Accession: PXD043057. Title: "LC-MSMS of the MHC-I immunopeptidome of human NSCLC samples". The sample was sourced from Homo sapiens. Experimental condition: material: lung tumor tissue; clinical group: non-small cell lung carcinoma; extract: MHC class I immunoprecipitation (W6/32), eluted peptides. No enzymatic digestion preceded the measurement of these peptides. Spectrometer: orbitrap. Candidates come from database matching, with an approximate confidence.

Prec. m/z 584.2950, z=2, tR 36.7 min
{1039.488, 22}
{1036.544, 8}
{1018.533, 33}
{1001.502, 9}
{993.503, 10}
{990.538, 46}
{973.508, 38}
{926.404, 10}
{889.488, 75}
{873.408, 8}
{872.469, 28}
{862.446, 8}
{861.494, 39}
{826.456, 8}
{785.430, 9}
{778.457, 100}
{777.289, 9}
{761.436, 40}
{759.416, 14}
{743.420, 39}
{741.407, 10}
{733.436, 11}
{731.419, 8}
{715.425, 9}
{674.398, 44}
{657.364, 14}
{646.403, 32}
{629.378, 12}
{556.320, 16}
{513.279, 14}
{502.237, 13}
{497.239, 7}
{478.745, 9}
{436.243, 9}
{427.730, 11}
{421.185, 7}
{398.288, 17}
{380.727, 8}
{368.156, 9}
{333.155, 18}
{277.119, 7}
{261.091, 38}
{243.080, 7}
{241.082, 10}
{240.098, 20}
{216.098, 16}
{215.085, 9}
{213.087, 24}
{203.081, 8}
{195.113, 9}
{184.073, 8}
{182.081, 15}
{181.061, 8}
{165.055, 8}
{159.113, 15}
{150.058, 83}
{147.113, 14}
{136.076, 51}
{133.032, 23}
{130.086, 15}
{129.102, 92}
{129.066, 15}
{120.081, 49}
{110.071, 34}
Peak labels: 150.058 is y1 +M; 926.404 is y7; 1039.488 is y8 +L; 398.288 is b3 +KLR; 674.398 is b5 +FE; 761.436 is b6 +S; 889.488 is b7 +Q; 1018.533 is b8 +E; 261.091 is y2-H2O; 743.420 is b6-H2O; 872.469 is b7-NH3; 436.243 is b7-H2O++; 1001.502 is b8-NH3; 646.403 is a5; 733.436 is a6; 861.494 is a7; 990.538 is a8; 120.081 is imm F
First choice: KLRFESQEM
Est. probability: 0.99
Theoretical neutral mass: 1166.5754 Da
Mass error: +0.0 ppm
Matched intensity: 44%
Cleavages seen: 7 of 8
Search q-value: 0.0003
Source protein: Histone-lysine N-methyltransferase NSD2 (NSD2, O96028)
Location: 97-105